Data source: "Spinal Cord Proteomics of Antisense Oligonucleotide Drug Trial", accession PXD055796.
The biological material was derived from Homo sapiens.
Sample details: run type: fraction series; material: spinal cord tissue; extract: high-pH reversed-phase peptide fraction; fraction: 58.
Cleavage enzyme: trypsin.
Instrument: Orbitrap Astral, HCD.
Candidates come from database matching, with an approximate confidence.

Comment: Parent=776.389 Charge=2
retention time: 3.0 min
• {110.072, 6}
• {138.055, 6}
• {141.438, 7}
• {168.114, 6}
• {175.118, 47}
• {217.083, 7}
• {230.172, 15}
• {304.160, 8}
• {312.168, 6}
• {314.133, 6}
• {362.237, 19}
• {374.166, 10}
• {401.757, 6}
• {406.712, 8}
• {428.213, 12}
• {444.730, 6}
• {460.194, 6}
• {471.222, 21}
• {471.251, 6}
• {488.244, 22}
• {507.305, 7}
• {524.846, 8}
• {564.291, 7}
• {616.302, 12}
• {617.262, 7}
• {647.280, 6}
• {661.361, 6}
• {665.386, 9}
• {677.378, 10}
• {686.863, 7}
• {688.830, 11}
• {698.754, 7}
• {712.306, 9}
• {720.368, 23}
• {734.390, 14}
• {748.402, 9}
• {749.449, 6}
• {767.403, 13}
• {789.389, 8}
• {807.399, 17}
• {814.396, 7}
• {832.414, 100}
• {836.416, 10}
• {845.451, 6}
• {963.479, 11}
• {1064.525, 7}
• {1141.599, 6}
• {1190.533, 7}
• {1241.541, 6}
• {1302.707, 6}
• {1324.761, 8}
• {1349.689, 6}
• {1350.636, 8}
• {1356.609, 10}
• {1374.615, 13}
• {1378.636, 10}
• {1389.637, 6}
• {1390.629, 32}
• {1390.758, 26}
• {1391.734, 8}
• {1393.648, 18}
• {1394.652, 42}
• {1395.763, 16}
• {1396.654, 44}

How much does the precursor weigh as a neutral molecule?
1550.763 Da = 2 × (m/z − 1.00728).

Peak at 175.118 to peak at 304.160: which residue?
Subtraction gives 129.042, which matches the residue mass of glutamate (E) (129.043).

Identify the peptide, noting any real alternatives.
1) [TMTpro]-GWGDSVGTPSER: 99%

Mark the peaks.
y(8) (832.414); y(1) (175.118); b(4) (720.368); y(4) (488.244); y(4)-NH3 (471.222); b(1) (362.237); b(5) (807.399); b(7) (963.479); y(3)-NH3 (374.166); y(2) (304.160); b(5)-H2O (789.389); b(8) (1064.525); y(11) (1190.533); y(8)-H2O (814.396); internal PSE (314.133)

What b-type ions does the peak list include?
b1, b4, b5, b7 and b8.